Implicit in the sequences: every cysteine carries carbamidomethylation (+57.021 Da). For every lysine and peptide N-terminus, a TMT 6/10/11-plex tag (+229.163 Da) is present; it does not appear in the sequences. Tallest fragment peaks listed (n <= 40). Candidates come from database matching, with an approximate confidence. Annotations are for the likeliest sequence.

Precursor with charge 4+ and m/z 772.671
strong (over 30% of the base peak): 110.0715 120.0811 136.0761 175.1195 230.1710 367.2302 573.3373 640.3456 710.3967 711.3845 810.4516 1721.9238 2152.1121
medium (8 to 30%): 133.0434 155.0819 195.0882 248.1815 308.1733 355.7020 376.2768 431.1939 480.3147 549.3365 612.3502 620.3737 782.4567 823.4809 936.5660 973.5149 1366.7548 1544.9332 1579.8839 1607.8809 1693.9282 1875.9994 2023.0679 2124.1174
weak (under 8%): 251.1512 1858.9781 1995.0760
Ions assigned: y1 +R at 175.12, y5 at 573.34, y6 +H at 710.40, y6²⁺ at 355.70, y7 +I at 823.48, y8 +I at 936.57, y12 at 1366.75, b1 +H at 367.23, b2 +L at 480.31, b3 +C at 640.35, b4 +A at 711.38, b5 +V at 810.45, b6 +Y at 973.51, b9 +YNK at 1607.88, b10 +N at 1721.92, b12 +PG at 1876.00, b13 +F at 2023.07, b14 +E at 2152.11, b12-NH3 at 1858.98, a3 at 612.35, a5 at 782.46, a9 at 1579.88, a10 at 1693.93, a13 at 1995.08, a14 at 2124.12, internal PG at 155.08, internal HG at 195.09, internal IH at 251.15, internal IHG at 308.17, internal PGFE at 431.19, imm(H) at 110.07, imm(F) at 120.08, imm(C(cam)) at 133.04, imm(Y) at 136.08, whole tag at 230.17
Peptide candidates:
* HLCAVYYNKNPGFEIIHGLLDR | 99%
Formula: C136[13C]8H221N35[15N]2O36S
Cleavages seen: 15 of 21
Observed mass: 3086.655 Da

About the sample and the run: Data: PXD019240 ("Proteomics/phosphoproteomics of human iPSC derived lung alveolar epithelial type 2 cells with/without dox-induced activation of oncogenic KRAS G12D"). Source organism: Homo sapiens. Recorded for this sample: strain: iPSC line with NKX2-1 GFP and SFTPC tdTomato reporters; material: iPSC-derived alveolar epithelial type 2 cells; genotype: doxycycline-inducible KRAS G12D in AAVS1; extract: whole proteome; tmt mix: doxycycline vs vehicle. Digestion: trypsin. Analysis was carried out on Q Exactive HF-X. Charge deconvolution was applied to those fragments whose charge was readable.